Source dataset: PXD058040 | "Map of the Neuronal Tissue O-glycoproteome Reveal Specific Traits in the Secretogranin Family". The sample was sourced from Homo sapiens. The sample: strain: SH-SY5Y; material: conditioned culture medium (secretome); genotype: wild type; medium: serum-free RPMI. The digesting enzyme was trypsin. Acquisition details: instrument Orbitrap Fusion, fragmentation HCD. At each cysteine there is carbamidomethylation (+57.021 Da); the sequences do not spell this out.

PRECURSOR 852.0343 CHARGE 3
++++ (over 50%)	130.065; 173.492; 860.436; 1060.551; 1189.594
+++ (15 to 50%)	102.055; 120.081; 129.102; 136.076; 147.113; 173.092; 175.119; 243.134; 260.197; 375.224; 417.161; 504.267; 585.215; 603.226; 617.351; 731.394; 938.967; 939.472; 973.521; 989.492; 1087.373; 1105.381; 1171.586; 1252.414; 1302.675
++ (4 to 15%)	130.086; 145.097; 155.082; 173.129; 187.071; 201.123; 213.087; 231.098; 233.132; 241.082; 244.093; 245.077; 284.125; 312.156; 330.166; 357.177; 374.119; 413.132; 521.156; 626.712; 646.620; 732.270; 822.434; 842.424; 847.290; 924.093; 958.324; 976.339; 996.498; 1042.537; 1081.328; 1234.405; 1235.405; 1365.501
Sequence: ATEDGEEDEEM(ox)IESIENLEDLK, very strong
Modifications: oxidation on M11; Theoretical neutral mass: 2553.0800 Da; Intensity explained: 74%; Bonds covered: 18 of 21; Protein match: DNA replication licensing factor MCM2 (MCM2, P49736); Measured neutral mass: 2553.081 Da
Interpreted peaks:
m/z 1060.55: y_9
m/z 860.44: y_7
m/z 1189.59: y_10
m/z 731.39: y_6
m/z 1252.41: b_11
m/z 973.52: y_8
m/z 504.27: y_4
m/z 173.09: b_2
m/z 1302.68: y_11
m/z 102.06: immonium E
m/z 1105.38: b_10
m/z 375.22: y_3
m/z 1171.59: y_10-H2O
m/z 260.20: y_2
m/z 147.11: y_1
m/z 129.10: y_1-H2O
m/z 603.23: b_6
m/z 1087.37: b_10-H2O
m/z 243.13: IE internal
m/z 585.22: b_6-H2O
m/z 617.35: y_5
m/z 417.16: b_4
m/z 1235.41: b_11-H2O isotope
m/z 155.08: b_2-H2O
m/z 521.16: DEEM(ox) internal
m/z 173.13: SI-CO internal
m/z 145.10: a_2
m/z 213.09: TE-H2O internal
m/z 842.42: y_7-H2O
m/z 130.09: y_1-NH3
m/z 312.16: IES-H2O internal
m/z 958.32: b_9-H2O
m/z 976.34: b_9
m/z 330.17: IES internal
m/z 201.12: SI internal
m/z 1365.50: b_12
m/z 244.09: EN internal
m/z 1234.41: b_11-H2O
m/z 284.13: b_3-H2O
m/z 231.10: TE internal
m/z 374.12: EED internal
m/z 245.08: ED internal
m/z 732.27: b_7
m/z 187.07: GE internal
m/z 847.29: b_8
m/z 357.18: IEN internal
m/z 1042.54: y_9-H2O